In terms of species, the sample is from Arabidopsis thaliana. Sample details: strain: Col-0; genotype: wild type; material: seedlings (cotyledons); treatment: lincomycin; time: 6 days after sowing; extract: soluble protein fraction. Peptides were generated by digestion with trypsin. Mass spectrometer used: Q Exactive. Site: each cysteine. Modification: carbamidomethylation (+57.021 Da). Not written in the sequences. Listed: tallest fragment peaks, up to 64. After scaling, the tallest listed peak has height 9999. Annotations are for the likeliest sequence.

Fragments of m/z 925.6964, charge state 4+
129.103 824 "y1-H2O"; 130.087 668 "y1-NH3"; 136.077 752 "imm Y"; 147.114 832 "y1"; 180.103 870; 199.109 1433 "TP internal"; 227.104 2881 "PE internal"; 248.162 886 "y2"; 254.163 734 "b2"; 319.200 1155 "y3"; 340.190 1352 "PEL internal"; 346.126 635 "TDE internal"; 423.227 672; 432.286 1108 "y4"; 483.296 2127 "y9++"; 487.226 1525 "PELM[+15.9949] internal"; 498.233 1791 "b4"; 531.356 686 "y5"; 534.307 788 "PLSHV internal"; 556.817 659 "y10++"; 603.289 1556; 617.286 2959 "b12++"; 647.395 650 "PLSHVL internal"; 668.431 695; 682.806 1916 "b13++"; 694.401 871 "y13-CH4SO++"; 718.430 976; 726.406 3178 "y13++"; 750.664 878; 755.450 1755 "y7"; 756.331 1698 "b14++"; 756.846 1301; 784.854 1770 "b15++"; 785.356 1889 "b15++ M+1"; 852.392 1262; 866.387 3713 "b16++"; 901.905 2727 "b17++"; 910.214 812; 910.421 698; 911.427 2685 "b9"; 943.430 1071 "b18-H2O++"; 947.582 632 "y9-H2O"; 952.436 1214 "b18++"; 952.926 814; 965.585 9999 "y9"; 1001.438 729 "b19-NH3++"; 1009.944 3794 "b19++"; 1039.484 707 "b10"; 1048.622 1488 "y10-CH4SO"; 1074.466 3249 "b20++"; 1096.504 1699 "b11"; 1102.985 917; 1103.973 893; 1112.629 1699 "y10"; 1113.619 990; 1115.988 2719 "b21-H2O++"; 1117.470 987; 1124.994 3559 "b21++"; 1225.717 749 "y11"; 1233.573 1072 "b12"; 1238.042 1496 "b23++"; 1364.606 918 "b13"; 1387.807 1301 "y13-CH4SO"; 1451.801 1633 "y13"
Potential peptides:
* RPEDIGAGDQGHMFGYATDETPELM[+15.9949]PLSHVLATK	99%
Modified residues: oxidation on M25; Formula: C160H247N43O54S2; Calculated monoisotopic mass: 3698.7345 Da; Mass error: +5.9 ppm; Intensity explained: 86%